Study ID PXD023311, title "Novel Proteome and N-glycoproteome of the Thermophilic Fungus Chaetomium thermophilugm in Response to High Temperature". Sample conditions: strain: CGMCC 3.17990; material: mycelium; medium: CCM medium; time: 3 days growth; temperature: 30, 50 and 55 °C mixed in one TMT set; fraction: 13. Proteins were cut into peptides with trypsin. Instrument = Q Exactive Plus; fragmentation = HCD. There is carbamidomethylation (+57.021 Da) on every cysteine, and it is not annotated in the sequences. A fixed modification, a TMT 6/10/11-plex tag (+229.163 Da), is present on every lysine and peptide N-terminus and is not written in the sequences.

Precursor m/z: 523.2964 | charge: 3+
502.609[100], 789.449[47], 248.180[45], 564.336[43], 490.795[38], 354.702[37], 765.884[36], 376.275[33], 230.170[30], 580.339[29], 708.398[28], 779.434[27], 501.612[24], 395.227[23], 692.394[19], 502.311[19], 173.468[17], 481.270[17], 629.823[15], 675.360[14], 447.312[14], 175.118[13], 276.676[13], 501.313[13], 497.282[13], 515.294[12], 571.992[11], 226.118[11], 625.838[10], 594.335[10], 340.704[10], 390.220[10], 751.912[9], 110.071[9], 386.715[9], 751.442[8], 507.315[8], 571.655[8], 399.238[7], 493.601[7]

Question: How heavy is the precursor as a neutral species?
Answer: 1566.867 Da; that is (m/z − 1.00728) times 3.

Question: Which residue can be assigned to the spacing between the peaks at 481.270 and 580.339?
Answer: The peaks are 99.069 apart, matching valine (V) with residue mass 99.068.

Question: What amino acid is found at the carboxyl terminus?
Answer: Lysine, written K.

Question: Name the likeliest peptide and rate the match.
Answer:
1. GHGVQAPQGMK	very high, 99%

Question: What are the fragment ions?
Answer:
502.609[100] n/a, 789.449[47] y5, 248.180[45] n/a, 564.336[43] y3, 490.795[38] n/a, 354.702[37] b5^2, 765.884[36] n/a, 376.275[33] y1, 230.170[30] cleaved tag, 580.339[29] b4, 708.398[28] b5, 779.434[27] b6, 501.612[24] n/a, 395.227[23] y5^2, 692.394[19] y4, 502.311[19] n/a, 173.468[17] n/a, 481.270[17] b3, 629.823[15] n/a, 675.360[14] n/a, 447.312[14] n/a, 175.118[13] n/a, 276.676[13] n/a, 501.313[13] n/a, 497.282[13] n/a, 515.294[12] n/a, 571.992[11] n/a, 226.118[11] internal PQ, 625.838[10] n/a, 594.335[10] n/a, 340.704[10] n/a, 390.220[10] b6^2, 751.912[9] n/a, 110.071[9] imm. H, 386.715[9] y5-17^2, 751.442[8] a6, 507.315[8] y2, 571.655[8] n/a, 399.238[7] n/a, 493.601[7] n/a

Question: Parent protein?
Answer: Ras-associating domain-containing protein (CTHT_0028590, G0S7R9, Chaetomium thermophilum), residues 926 to 936.